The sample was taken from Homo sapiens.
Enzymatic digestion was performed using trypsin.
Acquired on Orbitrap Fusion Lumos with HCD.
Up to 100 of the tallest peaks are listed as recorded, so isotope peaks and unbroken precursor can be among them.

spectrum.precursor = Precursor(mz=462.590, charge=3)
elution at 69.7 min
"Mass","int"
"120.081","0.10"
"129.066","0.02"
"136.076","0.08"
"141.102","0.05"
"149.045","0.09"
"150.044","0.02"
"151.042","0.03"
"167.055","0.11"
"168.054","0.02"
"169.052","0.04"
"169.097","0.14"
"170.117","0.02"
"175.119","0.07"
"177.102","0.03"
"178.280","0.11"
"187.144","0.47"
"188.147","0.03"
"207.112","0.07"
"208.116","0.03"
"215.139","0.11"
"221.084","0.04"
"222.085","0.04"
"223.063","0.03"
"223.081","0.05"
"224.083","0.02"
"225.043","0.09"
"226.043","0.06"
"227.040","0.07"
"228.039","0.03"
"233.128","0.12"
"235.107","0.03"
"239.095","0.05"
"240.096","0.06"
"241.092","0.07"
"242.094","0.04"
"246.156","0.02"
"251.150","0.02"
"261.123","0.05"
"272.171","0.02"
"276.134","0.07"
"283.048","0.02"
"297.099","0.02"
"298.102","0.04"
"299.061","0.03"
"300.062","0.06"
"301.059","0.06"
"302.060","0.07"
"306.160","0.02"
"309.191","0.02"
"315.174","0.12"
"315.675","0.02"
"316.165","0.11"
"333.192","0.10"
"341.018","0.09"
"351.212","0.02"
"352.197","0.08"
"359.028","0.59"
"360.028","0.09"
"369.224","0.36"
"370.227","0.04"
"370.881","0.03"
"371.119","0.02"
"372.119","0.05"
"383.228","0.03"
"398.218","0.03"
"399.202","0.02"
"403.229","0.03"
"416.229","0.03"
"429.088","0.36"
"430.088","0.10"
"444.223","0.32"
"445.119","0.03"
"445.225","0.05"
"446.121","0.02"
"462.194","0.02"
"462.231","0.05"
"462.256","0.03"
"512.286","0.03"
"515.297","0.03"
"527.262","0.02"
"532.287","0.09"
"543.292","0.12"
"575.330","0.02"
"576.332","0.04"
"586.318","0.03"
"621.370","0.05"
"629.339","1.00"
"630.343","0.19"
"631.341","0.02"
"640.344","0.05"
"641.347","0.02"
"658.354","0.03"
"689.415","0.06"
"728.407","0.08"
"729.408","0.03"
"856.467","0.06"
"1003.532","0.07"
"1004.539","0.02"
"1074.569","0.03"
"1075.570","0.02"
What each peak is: {"175.119": "y1", "272.171": "y2", "369.224": "y3", "532.287": "y4", "629.339": "y5", "315.174": "y5++", "728.407": "y6", "856.467": "y7", "1003.532": "y8", "1074.569": "y9", "586.318": "y10++", "215.139": "b2", "383.228": "b4", "658.354": "b6", "351.212": "y3-H2O", "352.197": "y3-NH3", "512.286": "b5-H2O", "640.344": "b6-H2O", "187.144": "a2", "316.165": "int PAF", "444.223": "int PAFQ", "543.292": "int PAFQV", "120.081": "immonium F", "136.076": "immonium Y", "188.147": "a2 isotope", "315.675": "y5++ isotope", "370.227": "y3 isotope", "445.225": "int PAFQ isotope", "630.343": "y5 isotope", "631.341": "y5 2nd isotope", "641.347": "b6-H2O isotope", "729.408": "y6 isotope", "1004.539": "y8 isotope", "1075.570": "y9 isotope"}
Top candidate: TLPAFQVPYPPR, 0.99
PTMs: none
Molecular formula: C67H100N16O16
Monoisotopic mass: 1384.7503 Da
Bonds covered: 10 of 11
Source protein: Endoplasmic reticulum protein SC65 (P3H4, Q92791)
Taxon: Homo sapiens
Order not fixed by the main ion series: T1-L2